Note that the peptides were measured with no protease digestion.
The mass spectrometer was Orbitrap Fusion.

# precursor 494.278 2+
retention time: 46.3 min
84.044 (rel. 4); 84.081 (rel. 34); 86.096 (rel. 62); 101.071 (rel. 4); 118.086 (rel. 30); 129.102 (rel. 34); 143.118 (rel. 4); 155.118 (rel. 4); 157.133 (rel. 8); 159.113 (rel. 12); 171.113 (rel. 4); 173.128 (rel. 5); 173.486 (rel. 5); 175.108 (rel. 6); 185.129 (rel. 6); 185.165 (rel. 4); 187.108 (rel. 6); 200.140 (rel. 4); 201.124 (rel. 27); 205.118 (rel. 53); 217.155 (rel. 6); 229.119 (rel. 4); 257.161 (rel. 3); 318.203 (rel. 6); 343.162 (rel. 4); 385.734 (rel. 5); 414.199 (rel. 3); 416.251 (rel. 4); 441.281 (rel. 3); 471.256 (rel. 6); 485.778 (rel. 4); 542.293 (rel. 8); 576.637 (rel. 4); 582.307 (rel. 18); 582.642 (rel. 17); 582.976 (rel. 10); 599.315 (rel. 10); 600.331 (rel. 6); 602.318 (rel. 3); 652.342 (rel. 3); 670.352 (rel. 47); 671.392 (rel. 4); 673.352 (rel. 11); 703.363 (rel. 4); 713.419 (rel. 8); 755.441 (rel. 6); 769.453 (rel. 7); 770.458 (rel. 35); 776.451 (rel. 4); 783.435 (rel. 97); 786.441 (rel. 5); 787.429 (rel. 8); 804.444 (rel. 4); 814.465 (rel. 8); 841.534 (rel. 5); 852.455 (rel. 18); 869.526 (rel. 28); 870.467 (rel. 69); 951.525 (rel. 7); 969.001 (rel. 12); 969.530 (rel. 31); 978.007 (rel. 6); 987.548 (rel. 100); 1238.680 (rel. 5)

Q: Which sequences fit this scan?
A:
1) KQDVAGALSV - 95%

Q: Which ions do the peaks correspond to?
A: 118.086 = y1 | 205.118 = y2 | 318.203 = y3 | 257.161 = b2 | 471.256 = b4 | 542.293 = b5 | 599.315 = b6 | 670.352 = b7 | 783.435 = b8 | 870.467 = b9 | 187.108 = y2-H2O | 652.342 = b7-H2O | 852.455 = b9-H2O | 755.441 = a8 | 987.548 = precursor | 143.118 = internal VA-CO | 157.133 = internal AL-CO | 171.113 = internal VA | 173.128 = internal LS-CO | 185.129 = internal AL | 201.124 = internal LS | 343.162 = internal QDV | 414.199 = internal QDVA | 84.044 = immonium Q-NH3 | 84.081 = immonium K-NH3 | 86.096 = immonium L/I | 101.071 = immonium Q

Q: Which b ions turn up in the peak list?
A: b2, b4, b5, b6, b7, b8 and b9.

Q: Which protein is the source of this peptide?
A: E3 ubiquitin-protein ligase TRIM23 (TRIM23, P36406), residues 514 to 523.